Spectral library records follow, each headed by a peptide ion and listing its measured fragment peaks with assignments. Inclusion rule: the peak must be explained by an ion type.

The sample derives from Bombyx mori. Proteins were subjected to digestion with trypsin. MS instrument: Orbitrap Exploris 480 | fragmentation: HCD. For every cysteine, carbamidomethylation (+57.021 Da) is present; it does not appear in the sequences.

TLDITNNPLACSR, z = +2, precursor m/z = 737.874
175.120|29.64 [y1]
187.146|100.00 [a2]
215.141|38.48 [b2]
330.169|76.74 [b3]
422.184|13.68 [y3]
493.223|15.68 [y4]
703.361|50.23 [y6]
817.405|36.30 [y7]
931.449|20.76 [y8]
1032.499|28.60 [y9]
Probability correct: 0.99

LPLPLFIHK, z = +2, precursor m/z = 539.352
120.082|1.95 [imm F]
129.104|3.23 [y1-H2O]
130.087|3.41 [y1-NH3]
147.113|7.68 [y1]
183.150|100.00 [a2]
211.145|86.47 [b2]
251.153|4.12 [int(IH)]
266.162|14.16 [y2-H2O]
284.174|29.81 [y2]
324.230|7.26 [b3]
358.215|17.11 [int(PLF)]
377.738|11.19 [y6++]
397.257|7.78 [y3]
471.299|9.61 [int(LPLF)]
544.324|11.44 [y4]
568.354|2.75 [int(PLPLF)]
608.360|11.64 [int(PLFIH)]
657.416|7.17 [y5]
681.450|2.44 [b6]
754.467|70.51 [y6]
867.545|13.00 [y7]
964.589|13.45 [y8]
Probability correct: 0.90